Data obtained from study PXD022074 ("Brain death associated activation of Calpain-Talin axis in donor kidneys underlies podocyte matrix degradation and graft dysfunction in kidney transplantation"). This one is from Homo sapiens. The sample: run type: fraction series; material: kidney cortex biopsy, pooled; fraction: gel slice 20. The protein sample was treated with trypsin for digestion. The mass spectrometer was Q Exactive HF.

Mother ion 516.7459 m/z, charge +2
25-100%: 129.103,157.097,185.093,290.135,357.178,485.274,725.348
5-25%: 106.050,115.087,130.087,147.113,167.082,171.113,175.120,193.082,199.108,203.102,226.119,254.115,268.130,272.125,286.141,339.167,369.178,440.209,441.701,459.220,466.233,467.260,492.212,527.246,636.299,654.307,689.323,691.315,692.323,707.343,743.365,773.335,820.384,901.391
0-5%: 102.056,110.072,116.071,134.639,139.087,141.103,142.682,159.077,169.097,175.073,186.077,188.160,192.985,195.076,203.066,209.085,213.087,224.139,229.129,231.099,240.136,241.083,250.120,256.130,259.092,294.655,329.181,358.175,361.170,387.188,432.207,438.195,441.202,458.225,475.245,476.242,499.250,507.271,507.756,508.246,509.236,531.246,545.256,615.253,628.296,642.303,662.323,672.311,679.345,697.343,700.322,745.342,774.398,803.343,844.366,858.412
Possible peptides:
- EEKPTSAPSS 0.99
Monoisotopic mass: 1031.4771 Da | Error: +0.1 ppm | Explained intensity: 36% | Cleavages seen: 6 of 9 | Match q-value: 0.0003 | Precursor neutral mass: 1031.477 Da | Residues whose order the peaks leave open: P4-S6
Peak assignments: y3 at 290.14; int. PTSA at 357.18; b7-H2O at 725.35; y1 at 106.05; b7 at 743.37; y2 at 193.08; y3-H2O at 272.13; b3-H2O at 369.18; b6-H2O at 654.31; int. PTS-H2O at 268.13; int. PTS at 286.14; b4-H2O at 466.23; y8 at 774.40; a2 at 231.10; y2-H2O at 175.07; b2-H2O at 241.08; a1 at 102.06; b6 at 672.31; b2 at 259.09; y4 at 361.17; b3 at 387.19; y7-H2O at 628.30; y6-H2O at 531.25; int. SAP at 256.13